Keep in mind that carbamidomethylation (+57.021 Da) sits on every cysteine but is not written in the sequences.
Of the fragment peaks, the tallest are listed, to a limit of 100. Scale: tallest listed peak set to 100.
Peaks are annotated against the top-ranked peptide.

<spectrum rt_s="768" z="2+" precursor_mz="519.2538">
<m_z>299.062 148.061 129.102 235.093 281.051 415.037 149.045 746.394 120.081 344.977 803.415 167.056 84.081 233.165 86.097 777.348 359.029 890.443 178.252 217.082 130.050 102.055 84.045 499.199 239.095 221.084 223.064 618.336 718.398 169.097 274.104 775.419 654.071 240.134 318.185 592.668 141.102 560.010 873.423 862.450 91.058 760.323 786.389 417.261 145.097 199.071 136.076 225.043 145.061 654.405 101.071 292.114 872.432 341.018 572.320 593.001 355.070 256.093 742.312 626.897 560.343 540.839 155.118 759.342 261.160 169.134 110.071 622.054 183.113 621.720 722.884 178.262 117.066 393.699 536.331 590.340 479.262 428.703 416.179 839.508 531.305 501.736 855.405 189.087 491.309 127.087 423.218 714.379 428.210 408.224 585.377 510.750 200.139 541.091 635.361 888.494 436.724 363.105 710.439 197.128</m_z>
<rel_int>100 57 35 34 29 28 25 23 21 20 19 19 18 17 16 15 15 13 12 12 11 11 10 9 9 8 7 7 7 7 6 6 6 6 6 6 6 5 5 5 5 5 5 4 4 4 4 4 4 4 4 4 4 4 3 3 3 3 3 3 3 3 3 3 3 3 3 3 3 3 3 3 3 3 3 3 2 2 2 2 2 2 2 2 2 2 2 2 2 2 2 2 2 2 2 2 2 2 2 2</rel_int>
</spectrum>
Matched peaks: immonium E-H2O = 84.045 | immonium L/I = 86.097 | immonium Q = 101.071 | immonium E = 102.055 | immonium F = 120.081 | y1-H2O = 130.050 | y1 = 148.061 | y2-H2O = 217.082 | a2 = 233.165 | y2 = 235.093 | b2 = 261.160 | y3-H2O = 274.104 | y3 = 292.114 | b7-NH3²⁺ = 393.699 | b3 = 417.261 | b8-H2O²⁺ = 436.724 | b4 = 531.305 | a5 = 590.340 | b5 = 618.336 | a6 = 718.398 | b6 = 746.394 | y7-H2O = 759.342 | y7-NH3 = 760.323 | a7 = 775.419 | y7 = 777.348 | b7-NH3 = 786.389 | b7 = 803.415 | a8 = 862.450 | b8-H2O = 872.432 | b8-NH3 = 873.423 | b8 = 890.443
Candidates, best first:
1. FIRNSQGSE: 99%
Modifications: none
Chemical formula: C43H68N14O16
Theoretical neutral mass: 1036.4938 Da
Precursor error: -0.7 ppm
Intensity explained: 40%
Cleavages seen: 7 of 8
Protein match: Desmoplakin (DSP, P15924)
Position in protein: 590-598
Organism: Homo sapiens
Measured neutral mass: 1036.493 Da

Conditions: The material is from Homo sapiens. Conditions of this sample: material: cell lysate affinity pull-down; extract: anti-HA pull-down. Proteins were proteolysed with Glu-C. Instrument: Orbitrap Fusion Lumos (fragmentation by HCD).